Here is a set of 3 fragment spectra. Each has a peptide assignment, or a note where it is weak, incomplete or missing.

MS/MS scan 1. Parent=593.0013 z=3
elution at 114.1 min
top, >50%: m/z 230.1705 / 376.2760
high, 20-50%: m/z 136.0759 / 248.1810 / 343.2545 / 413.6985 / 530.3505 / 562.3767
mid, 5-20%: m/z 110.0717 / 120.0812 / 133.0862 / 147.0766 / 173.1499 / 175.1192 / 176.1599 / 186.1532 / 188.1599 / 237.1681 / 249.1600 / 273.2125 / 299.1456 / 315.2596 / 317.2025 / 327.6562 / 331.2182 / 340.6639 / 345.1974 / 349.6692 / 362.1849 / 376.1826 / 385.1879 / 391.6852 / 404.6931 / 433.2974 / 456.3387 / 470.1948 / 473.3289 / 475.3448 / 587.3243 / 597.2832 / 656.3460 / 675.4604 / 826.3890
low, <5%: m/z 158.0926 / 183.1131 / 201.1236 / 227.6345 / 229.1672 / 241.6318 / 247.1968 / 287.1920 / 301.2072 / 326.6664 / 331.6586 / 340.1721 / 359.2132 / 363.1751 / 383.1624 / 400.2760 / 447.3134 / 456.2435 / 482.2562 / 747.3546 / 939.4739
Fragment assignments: 230.1705 -> tag ion | 376.2760 -> y1+ | 413.6985 -> b6++ | 136.0759 -> Imm-Y | 562.3767 -> y3+ | 349.6692 -> b4++ | 340.6639 -> b4-H2O++ | 475.3448 -> y2+ | 299.1456 -> b3++ | 826.3890 -> b6+ | 404.6931 -> b6-H2O++ | 376.1826 -> b5-H2O++ | 110.0717 -> Imm-H | 345.1974 -> b1+ | 587.3243 -> precursor-NH3+++ | 385.1879 -> b5++ | 597.2832 -> b3+ | 317.2025 -> a1+ | 675.4604 -> y4+ | 241.6318 -> b2++ | 183.1131 -> internal-LS-H2O | 482.2562 -> b2+ | 201.1236 -> internal-LS | 939.4739 -> b7+
Match: (tmt)-DHDTAGLYLSVK(tmt)
Est. probability: 99%
Not ruled out: none close
Modified residues: a TMT 6/10/11-plex tag on the N-terminus and a TMT 6/10/11-plex tag on K12 | Elemental formula: C74[13C]8H131N17[15N]2O24 | Theoretical neutral mass: 1775.9823 Da | Taxon: Emiliania huxleyi

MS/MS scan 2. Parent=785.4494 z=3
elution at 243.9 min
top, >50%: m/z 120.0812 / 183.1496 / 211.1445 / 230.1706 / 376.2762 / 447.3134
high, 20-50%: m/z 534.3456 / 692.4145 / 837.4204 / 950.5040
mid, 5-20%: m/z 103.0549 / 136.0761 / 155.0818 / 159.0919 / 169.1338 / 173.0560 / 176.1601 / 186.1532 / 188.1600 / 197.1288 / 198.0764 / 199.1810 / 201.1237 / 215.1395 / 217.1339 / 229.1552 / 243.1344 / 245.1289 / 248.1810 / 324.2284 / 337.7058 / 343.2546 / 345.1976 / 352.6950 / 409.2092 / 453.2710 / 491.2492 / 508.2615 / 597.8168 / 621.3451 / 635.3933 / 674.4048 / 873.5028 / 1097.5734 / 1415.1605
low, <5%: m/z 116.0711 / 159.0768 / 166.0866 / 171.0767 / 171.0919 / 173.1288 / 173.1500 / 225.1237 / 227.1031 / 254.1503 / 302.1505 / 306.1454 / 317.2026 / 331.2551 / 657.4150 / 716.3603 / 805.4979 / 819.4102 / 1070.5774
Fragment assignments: 183.1496 -> internal-PI-CO | 376.2762 -> y1+ | 447.3134 -> y2+ | 120.0812 -> Imm-F | 230.1706 -> tag ion | 211.1445 -> internal-PI | 837.4204 -> b5+ | 950.5040 -> b6+ | 534.3456 -> y3+ | 692.4145 -> y5+ | 243.1344 -> internal-IE | 635.3933 -> y4+ | 1097.5734 -> b7+ | 453.2710 -> internal-PIIE | 345.1976 -> b1+ | 508.2615 -> b2+ | 324.2284 -> internal-PII | 217.1339 -> internal-FP-CO | 215.1395 -> internal-LT | 197.1288 -> internal-LT-H2O | 136.0761 -> Imm-Y | 621.3451 -> b3+ | 674.4048 -> y5-H2O+ | 245.1289 -> internal-FP | 337.7058 -> y5-H2O++ | 317.2026 -> a1+ | 159.0768 -> internal-GT | 819.4102 -> b5-H2O+ | 805.4979 -> y6+ | 225.1237 -> internal-IE-H2O
Match: (tmt)-DYLTDLFPIIELGTSAK(tmt)
Est. probability: 65%
Not ruled out: (tmt)-DYLTDLFPILELGTSAK(tmt), 35%
These differ only by I and L, which have the same mass.

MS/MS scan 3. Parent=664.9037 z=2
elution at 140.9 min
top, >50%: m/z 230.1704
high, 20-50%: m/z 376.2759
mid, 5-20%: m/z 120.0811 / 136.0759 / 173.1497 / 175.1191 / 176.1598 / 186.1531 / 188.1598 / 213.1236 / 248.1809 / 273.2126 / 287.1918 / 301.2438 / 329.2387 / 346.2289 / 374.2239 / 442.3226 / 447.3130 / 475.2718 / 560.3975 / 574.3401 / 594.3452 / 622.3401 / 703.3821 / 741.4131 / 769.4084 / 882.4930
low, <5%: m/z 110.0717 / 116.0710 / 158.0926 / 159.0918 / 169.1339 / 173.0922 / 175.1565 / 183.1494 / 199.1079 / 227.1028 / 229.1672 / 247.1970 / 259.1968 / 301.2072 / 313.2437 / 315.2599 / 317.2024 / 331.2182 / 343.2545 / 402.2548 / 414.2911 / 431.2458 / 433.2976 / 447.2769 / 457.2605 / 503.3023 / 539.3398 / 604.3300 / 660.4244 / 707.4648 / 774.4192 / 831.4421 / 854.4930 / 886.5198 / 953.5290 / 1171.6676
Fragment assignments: 230.1704 -> tag ion | 376.2759 -> y1+ | 447.3130 -> y2+ | 622.3401 -> b4+ | 769.4084 -> b5+ | 120.0811 -> Imm-F | 475.2718 -> b3+ | 374.2239 -> b2+ | 287.1918 -> b1+ | 594.3452 -> a4+ | 560.3975 -> y3+ | 346.2289 -> a2+ | 882.4930 -> b6+ | 741.4131 -> a5+ | 447.2769 -> a3+ | 953.5290 -> b7+ | 259.1968 -> a1+ | 707.4648 -> y4+ | 604.3300 -> b4-H2O+ | 854.4930 -> a6+ | 457.2605 -> b3-H2O+
Match: (tmt)-GSTFFIAK(tmt)
Est. probability: 99%
Not ruled out: none close
Modified residues: a TMT 6/10/11-plex tag on the N-terminus and a TMT 6/10/11-plex tag on K8 | Elemental formula: C58[13C]8H103N11[15N]2O15 | Theoretical neutral mass: 1327.7906 Da | Taxon: Emiliania huxleyi

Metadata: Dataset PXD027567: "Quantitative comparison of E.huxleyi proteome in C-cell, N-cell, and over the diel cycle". The sample was taken from Emiliania huxleyi. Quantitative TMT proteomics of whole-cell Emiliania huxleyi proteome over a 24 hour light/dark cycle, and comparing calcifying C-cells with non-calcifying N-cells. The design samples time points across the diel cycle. Enzymatic digestion was performed using trypsin. The instrument in this experiment was Q Exactive HF; ions were fragmented by HCD.